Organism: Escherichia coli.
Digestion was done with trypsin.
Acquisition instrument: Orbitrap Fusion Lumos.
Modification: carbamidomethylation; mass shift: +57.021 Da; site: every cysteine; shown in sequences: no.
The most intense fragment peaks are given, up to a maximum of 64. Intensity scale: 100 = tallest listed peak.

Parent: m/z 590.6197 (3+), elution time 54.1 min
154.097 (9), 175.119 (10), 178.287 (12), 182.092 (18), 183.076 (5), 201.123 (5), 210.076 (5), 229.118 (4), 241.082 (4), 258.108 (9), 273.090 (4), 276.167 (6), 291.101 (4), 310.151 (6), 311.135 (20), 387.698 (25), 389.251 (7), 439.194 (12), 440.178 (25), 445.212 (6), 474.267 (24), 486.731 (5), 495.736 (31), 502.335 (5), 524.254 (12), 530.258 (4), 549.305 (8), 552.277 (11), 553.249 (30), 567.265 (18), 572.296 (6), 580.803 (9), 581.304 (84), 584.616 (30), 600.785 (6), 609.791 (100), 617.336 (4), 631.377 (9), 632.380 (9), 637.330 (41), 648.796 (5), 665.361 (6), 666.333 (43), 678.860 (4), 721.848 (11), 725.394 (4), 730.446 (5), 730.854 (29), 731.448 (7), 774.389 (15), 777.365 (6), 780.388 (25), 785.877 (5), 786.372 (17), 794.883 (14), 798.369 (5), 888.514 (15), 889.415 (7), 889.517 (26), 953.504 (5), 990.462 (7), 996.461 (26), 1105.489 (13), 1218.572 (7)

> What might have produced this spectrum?
1) [Gln->pyro-Glu]-QAQEILNTDHYGLER (0.98)

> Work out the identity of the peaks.
y1+ = 175.119, b2+ = 183.076, int. QE = 258.108, b3+ = 311.135, y6++ = 387.698, b4+ = 440.178, y7++ = 445.212, y4+ = 474.267, y8-H2O++ = 486.731, y8++ = 495.736, b10++ = 567.265, p-H2O+++ = 584.616, y10-NH3++ = 600.785, y5+ = 637.330, b11++ = 648.796, y12-NH3++ = 721.848, y6+ = 774.389, b7+ = 780.388, y13-NH3++ = 785.877, b14++ = 798.369, y7+ = 889.415, y8+ = 990.462, b9+ = 996.461

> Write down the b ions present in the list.
b2, b3, b4, b7, b9, b10, b11 and b14.